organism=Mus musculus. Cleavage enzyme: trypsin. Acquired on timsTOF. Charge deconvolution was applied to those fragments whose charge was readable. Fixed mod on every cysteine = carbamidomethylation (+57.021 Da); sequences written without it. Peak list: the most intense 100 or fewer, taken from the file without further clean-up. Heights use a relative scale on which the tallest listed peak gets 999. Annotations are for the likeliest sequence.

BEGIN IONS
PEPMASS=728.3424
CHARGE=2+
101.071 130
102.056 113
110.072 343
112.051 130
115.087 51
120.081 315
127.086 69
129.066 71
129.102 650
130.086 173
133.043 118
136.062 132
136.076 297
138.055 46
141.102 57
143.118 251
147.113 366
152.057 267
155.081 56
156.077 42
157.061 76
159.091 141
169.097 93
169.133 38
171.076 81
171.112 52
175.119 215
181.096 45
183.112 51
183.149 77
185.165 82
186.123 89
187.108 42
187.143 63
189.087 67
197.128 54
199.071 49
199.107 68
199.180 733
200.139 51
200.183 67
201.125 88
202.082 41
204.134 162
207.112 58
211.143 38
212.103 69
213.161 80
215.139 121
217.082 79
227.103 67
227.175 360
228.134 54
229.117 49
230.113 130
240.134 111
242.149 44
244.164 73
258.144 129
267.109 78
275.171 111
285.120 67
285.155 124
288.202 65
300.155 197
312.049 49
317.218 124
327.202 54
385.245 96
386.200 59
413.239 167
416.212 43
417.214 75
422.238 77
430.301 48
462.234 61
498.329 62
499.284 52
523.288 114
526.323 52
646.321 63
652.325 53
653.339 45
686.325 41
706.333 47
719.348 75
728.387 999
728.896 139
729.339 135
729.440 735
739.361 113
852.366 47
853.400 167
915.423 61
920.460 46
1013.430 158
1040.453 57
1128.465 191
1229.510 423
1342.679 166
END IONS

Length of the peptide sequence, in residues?
The peptide has 12 residues.

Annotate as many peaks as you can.
147.113 = y1 +K, 275.171 = y2 +Q, 422.238 = y3 +F, 523.288 = y4 +T, 652.325 = y5 +E, 739.361 = y6 +S, 853.400 = y7 +N, 1013.430 = y8 +C, 1128.465 = y9 +D, 1229.510 = y10 +T, 227.175 = b2 +LL, 129.102 = y1-H2O, 130.086 = y1-NH3, 258.144 = y2-NH3, 199.180 = a2, 101.071 = imm. Q, 102.056 = imm. E, 120.081 = imm. F, 133.043 = imm. C(cam), 200.183 = a2 isotope

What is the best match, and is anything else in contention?
LLTDCNSETFQK (confidence 99%)

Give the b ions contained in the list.
b2.